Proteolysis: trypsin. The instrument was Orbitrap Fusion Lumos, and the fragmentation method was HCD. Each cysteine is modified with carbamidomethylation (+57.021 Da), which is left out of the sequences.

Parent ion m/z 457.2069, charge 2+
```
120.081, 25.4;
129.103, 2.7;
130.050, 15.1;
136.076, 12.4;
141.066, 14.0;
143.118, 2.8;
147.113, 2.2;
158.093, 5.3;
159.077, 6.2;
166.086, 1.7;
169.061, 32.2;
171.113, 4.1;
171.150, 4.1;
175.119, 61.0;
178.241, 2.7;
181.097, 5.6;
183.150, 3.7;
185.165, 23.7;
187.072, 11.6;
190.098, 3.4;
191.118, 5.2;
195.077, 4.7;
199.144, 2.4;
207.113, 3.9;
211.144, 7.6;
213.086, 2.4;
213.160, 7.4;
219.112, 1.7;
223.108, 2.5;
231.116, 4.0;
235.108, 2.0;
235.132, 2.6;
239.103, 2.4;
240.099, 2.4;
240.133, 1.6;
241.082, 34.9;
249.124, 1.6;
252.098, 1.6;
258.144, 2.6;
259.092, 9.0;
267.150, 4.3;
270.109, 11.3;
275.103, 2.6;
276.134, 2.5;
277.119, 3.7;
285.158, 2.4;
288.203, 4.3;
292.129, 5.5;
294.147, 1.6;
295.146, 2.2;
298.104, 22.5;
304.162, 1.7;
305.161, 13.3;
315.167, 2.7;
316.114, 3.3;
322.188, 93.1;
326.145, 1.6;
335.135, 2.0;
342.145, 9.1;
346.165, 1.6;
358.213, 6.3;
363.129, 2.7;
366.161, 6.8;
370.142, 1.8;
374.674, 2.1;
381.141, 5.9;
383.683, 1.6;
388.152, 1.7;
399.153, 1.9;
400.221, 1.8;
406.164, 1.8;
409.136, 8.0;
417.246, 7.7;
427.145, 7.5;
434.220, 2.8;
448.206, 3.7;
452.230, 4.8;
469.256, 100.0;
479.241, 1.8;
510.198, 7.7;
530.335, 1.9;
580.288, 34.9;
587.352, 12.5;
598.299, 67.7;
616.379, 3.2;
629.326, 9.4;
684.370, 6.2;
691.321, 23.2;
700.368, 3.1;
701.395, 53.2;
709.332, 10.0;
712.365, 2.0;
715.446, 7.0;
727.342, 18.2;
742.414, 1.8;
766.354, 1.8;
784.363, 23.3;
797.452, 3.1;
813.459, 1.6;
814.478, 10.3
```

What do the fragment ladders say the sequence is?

At charge 2+, a precursor m/z of 457.2069 gives a neutral mass of 912.399 Da.

y ladder, starting at 19.018 for water plus a proton, read from the C-terminus:
y1 175.119: +156.101 = R
y2 322.188: +147.069 = F
y3 469.256: +147.068 = F
y4 598.299: +129.043 = E
y5 727.342: +129.043 = E
y6 784.363: +57.021 = G
Going from the last y ion to the whole peptide (MH+): 129.04 = E

b series (read from the N-terminus; start 1.007, a proton):
b? 187.072: +186.065 = tentatively W, or A + D, or E + G, order unknown
b? 316.114: +129.042 = E

Answer: the peptide is EGEEFFR, with calculated mass 912.398 Da.

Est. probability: 0.99
Ions assigned: imm F at 120.081 | y1-NH3 at 158.093 | a2 at 159.077 | b2-H2O at 169.061 | y1 at 175.119 | b2 at 187.072 | internal-EE-H2O at 241.082 | internal-EF-CO at 249.124 | internal-EE at 259.092 | internal-FF-CO at 267.150 | internal-EF at 277.119 | internal-FF at 295.146 | b3-H2O at 298.104 | y2-NH3 at 305.161 | b3 at 316.114 | y2 at 322.188 | y6-H2O 2+ at 383.683 | internal-EEF-H2O at 388.152 | internal-EEF at 406.164 | b4-H2O at 427.145 | p-H2O 2+ at 448.206 | y3-NH3 at 452.230 | y3 at 469.256 | y4-H2O at 580.288 | y4 at 598.299 | y5-H2O at 709.332 | y5 at 727.342 | y6-H2O at 766.354 | y6 at 784.363
Probably mixed in: VLNGILER (2+), giving b2 at 213.160 | y2 at 304.162 | y3 at 417.246 | y5 at 587.352 | y6 at 701.395 | y7 at 814.478